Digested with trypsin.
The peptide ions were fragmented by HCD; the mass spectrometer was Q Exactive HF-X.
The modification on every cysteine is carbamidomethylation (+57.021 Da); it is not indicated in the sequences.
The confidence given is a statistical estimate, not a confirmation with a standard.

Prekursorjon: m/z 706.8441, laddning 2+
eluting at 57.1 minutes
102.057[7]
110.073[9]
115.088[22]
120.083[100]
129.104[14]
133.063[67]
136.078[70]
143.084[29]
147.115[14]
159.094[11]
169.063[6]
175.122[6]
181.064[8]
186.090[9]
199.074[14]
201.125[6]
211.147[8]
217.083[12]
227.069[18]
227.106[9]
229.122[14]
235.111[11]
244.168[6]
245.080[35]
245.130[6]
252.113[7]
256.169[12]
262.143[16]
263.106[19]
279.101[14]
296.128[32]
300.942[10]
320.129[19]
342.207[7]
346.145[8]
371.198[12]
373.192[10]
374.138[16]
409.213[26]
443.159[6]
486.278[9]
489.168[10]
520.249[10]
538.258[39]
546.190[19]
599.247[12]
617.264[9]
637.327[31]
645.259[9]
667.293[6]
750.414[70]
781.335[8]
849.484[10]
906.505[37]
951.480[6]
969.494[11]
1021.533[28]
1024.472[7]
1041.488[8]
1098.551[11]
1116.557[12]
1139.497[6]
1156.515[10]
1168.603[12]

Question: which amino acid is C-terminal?
Lysine (K).

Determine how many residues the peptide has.
Number of residues: 12.

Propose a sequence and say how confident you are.
EDFDGVLVEFDK - almost certain

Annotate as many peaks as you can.
| m/z | ion |
|---|---|
| 102.06 | a1 |
| 120.08 | imm(F) |
| 129.10 | y1-H2O |
| 147.12 | y1 |
| 201.13 | internal VE-CO |
| 217.08 | a2 |
| 227.07 | b2-H2O |
| 229.12 | internal VE |
| 235.11 | internal DF-CO |
| 245.08 | b2 |
| 262.14 | y2 |
| 263.11 | internal DF |
| 320.13 | internal FDG |
| 342.21 | internal LVE |
| 374.14 | b3-H2O |
| 409.21 | y3 |
| 489.17 | b4-H2O |
| 520.25 | y4-H2O |
| 538.26 | y4 |
| 546.19 | b5-H2O |
| 637.33 | y5 |
| 645.26 | b6-H2O |
| 750.41 | y6 |
| 849.48 | y7 |
| 906.51 | y8 |
| 1021.53 | y9 |
| 1168.60 | y10 |